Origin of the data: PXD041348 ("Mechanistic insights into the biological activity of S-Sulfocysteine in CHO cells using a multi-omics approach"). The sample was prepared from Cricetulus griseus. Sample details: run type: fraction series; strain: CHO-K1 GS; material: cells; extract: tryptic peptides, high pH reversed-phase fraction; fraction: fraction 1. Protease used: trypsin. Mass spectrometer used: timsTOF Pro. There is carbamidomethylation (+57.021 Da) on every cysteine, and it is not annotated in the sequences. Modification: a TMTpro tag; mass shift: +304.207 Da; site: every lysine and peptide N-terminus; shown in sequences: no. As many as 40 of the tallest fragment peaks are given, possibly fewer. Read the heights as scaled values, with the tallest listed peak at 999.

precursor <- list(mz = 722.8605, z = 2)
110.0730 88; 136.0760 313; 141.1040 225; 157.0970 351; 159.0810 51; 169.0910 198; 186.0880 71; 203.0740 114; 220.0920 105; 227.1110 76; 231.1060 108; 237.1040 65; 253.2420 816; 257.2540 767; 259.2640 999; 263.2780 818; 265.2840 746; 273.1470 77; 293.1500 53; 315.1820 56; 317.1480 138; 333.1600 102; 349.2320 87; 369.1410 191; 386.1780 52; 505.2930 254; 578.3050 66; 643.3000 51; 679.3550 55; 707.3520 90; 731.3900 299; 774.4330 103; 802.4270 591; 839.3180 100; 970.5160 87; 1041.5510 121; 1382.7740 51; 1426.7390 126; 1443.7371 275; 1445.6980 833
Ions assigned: 220.0920 is y2, 317.1480 is y3, 505.2930 is b2, 643.3000 is y7, 731.3900 is b4, 774.4330 is a5, 802.4270 is b5, 970.5160 is b7, 1041.5510 is b8
Rank 1: AEPEAPAASPSN, firm
Monoisotopic mass: 1443.7166 Da | Precursor mass error: -7.0 ppm | Intensity explained: 18% | Bond coverage: 7 of 11 | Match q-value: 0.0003 | Precursor neutral mass: 1443.706 Da